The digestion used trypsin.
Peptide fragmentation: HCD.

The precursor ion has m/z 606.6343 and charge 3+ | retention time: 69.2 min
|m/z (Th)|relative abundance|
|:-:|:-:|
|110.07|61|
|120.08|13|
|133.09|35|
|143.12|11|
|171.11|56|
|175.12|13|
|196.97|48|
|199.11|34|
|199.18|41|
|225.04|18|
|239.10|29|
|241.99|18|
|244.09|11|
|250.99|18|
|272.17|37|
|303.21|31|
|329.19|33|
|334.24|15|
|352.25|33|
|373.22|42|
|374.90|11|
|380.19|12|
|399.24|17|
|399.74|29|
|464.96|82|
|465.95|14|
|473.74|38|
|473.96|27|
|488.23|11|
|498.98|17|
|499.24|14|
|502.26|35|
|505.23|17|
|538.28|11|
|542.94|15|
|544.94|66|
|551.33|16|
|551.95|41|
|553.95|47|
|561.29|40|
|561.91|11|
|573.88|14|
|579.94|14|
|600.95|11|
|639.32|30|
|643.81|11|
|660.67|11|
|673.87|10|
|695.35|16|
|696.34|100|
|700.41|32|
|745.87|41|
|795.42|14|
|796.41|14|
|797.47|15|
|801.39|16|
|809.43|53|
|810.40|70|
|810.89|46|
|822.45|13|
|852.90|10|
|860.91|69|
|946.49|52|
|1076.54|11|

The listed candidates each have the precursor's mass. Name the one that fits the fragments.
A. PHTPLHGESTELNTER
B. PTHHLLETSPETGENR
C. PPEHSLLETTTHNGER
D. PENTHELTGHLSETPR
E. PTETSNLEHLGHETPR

Which one? E, PTETSNLEHLGHETPR. The number of matched b and y ions is 2 for A, 4 for B, 2 for C, 6 for D and 15 for E.

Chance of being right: 0.99
Labelled peaks: 175.12 y1 | 272.17 y2 | 373.22 y3 | 502.26 y4 | 639.32 y5 | 696.34 y6 | 809.43 y7 | 946.49 y8 | 473.74 y8^2 | 695.35 y12^2 | 745.87 y13^2 | 810.40 y14^2 | 860.91 y15^2 | 199.11 b2 | 505.23 b9^2 | 801.39 y14-H2O^2 | 171.11 a2 | 600.95 prec-NH3^3 | 380.19 int LEH | 110.07 Imm-H